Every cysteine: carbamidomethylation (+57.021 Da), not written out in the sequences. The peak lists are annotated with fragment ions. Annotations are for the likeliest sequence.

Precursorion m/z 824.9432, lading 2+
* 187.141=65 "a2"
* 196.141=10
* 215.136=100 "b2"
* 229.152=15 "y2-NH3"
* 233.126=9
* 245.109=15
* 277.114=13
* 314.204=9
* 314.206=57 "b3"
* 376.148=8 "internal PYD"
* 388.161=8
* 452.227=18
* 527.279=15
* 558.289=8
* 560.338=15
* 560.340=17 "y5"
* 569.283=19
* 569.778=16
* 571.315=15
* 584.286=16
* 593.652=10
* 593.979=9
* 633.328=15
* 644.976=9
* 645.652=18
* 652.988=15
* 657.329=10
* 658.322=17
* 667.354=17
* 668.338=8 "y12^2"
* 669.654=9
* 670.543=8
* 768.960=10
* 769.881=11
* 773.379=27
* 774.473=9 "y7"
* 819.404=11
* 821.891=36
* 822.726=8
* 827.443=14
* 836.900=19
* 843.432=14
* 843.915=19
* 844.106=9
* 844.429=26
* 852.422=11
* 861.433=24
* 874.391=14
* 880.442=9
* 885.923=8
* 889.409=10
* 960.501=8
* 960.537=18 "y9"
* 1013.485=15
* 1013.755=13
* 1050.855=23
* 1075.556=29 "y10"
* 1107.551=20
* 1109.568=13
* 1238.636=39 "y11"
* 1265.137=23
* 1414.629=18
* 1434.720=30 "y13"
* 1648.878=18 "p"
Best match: TLVPYDGETILNSVK (confidence 99%)
Modifications: none
Elemental formula: C74H121N17O25
Explained intensity: 36%
Cleavages seen: 7 of 14
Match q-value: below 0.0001

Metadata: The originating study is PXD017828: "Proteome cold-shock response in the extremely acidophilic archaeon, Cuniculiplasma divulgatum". This sample is of Cuniculiplasma divulgatum origin. The protease used was trypsin.